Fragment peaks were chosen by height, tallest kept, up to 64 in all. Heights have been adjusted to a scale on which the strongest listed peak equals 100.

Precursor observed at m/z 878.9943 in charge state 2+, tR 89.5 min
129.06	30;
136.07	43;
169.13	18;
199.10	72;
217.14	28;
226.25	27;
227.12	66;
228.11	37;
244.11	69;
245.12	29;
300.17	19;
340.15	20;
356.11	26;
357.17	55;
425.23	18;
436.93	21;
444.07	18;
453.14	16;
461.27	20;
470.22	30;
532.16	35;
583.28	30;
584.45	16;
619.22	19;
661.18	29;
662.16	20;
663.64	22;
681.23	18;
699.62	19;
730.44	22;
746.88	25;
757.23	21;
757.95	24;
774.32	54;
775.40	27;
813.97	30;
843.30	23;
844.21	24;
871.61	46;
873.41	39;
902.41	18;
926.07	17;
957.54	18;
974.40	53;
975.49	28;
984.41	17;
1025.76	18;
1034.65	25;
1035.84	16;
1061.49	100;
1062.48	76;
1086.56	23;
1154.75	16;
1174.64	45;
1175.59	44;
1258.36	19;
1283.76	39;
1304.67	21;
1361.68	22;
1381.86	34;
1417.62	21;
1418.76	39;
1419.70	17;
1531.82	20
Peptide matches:
1. LIINELSTVIEANATR (prob. 99%)
Elemental formula: C76H133N21O26 | Calculated mass: 1755.9731 Da | Matched intensity: 37% | From protein: Importin-9 (ipo9.S, A0A1L8H7C4) | Protein's organism: Xenopus laevis | Observed mass: 1755.974 Da | Stretches of unproven order: N4-E5, N13-R16
Ions assigned: 199.10 a2; 227.12 b2; 340.15 b3; 444.07 y4-NH3; 461.27 y4; 532.16 y5; 583.28 b5; 661.18 y6; 774.32 y7; 775.40 y7 isotope; 873.41 y8; 974.40 y9; 975.49 y9 isotope; 1061.49 y10; 1062.48 y10 isotope; 1174.64 y11; 1417.62 y13

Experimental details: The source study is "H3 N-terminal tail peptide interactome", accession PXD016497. Origin (species): Xenopus laevis. Conditions of this sample: material: egg extract; extract: biotinylated H3.3 N-terminal tail peptide pull-down, streptavidin beads. Proteolysis was carried out with trypsin. Note that the data were acquired on Orbitrap Fusion with HCD fragmentation. Low-resolution MS/MS; allow 0.5 m/z on fragment masses.